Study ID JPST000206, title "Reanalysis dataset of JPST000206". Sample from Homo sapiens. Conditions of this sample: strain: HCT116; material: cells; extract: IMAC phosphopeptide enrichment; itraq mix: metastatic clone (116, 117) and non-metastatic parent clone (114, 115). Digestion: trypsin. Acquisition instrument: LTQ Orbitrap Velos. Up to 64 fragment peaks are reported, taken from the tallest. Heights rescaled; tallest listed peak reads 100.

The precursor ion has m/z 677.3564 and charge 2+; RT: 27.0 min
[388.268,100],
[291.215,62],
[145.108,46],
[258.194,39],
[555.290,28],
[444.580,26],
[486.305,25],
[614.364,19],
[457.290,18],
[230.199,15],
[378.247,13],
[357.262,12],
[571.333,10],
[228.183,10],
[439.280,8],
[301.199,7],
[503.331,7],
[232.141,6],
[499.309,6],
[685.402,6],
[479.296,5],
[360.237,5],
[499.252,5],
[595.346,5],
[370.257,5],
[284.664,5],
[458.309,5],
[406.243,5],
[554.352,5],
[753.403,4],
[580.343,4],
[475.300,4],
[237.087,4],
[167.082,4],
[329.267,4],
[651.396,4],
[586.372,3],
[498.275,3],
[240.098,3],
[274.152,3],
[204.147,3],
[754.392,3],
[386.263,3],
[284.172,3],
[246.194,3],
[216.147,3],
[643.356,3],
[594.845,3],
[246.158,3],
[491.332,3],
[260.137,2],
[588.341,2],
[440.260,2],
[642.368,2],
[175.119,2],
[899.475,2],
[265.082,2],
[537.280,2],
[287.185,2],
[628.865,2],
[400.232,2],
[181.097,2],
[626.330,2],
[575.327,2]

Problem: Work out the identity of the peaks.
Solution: 291.215 (y1 +K(+144.10)), 388.268 (y2 +P), 258.194 (b1 +(+144.10)-L), 357.262 (b2 +V), 486.305 (b3 +E), 614.364 (b4 +Q), 685.402 (b5 +A), 370.257 (y2-H2O), 457.290 (y3-H3PO4), 571.333 (y4-H3PO4), 642.368 (y5-H3PO4), 899.475 (y7-H3PO4), 230.199 (a1), 329.267 (a2), 458.309 (a3), 586.372 (a4)

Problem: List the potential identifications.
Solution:
#1 (+144.10)-LVEQANS(+79.97)PK(+144.10): 99%

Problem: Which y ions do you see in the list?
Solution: y1 and y2.

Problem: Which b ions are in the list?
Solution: b1, b2, b3, b4 and b5.

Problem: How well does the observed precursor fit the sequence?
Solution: By calculation the m/z is 677.3545, which means an error of +2.8 ppm.